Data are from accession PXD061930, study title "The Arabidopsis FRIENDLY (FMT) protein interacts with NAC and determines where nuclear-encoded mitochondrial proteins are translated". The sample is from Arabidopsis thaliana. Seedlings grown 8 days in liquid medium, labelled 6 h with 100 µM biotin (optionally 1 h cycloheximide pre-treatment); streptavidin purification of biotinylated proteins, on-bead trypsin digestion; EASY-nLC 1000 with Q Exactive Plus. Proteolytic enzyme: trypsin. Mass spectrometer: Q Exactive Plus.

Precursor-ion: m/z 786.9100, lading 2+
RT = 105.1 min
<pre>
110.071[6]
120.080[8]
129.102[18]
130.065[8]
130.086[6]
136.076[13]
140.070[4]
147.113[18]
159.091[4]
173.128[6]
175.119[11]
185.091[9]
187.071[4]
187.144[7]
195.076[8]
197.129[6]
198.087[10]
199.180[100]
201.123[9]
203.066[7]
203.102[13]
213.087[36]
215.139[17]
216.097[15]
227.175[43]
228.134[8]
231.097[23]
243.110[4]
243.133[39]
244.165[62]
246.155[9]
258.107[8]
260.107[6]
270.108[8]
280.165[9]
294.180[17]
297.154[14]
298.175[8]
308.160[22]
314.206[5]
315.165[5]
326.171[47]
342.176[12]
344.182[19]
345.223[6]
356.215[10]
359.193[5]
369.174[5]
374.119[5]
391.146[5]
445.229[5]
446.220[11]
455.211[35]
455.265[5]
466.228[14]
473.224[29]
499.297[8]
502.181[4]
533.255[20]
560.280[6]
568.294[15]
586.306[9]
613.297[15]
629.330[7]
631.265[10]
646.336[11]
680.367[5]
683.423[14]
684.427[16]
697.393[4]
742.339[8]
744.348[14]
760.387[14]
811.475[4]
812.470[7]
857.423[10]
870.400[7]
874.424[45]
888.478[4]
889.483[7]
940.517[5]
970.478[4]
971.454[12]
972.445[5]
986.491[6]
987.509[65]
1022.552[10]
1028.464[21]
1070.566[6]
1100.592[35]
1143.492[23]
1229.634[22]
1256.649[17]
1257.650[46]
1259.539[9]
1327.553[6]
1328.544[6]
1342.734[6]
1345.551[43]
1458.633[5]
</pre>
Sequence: ETIEILNNLSSDPK
Match confidence: 99%
Molecular formula: C67H113N17O26; Calculated mass: 1571.8043 Da; Error: +0.7 ppm; Share of listed intensity explained: 41%; Protein match: Alpha,alpha-trehalose-phosphate synthase [UDP-forming] 5 (TPS5, O23617); Position in protein: 615-628; Species: Arabidopsis thaliana; Measured neutral mass: 1571.805 Da; Stretches of unproven order: E1-T2
Ions assigned: y9 = 987.509 | y2 = 244.165 | b3-H2O = 326.171 | y8 = 874.424 | b2-H2O = 213.087 | y10 = 1100.592 | b4-H2O = 455.211 | b4 = 473.224 | b2 = 231.097 | y11 = 1229.634 | y5 = 533.255 | b3 = 344.182 | y1-H2O = 129.102 | y1 = 147.113 | b5-H2O = 568.294 | y7 = 760.387 | a2 = 203.102 | int(LNN) = 342.176 | y6 = 646.336 | y4 = 446.220 | int(IEI) = 356.215 | b9-H2O = 1022.552 | b5 = 586.306 | y1-NH3 = 130.086 | y3 = 359.193 | a4 = 445.229 | y9-NH3 = 970.478
Likely co-fragmented peptide: NTVPGDVSAMVPGGIR (2+), giving y1 = 175.119 | b2 = 216.097 | b3 = 315.165 | y3 = 345.223 | y5 = 499.297 | b10 = 972.445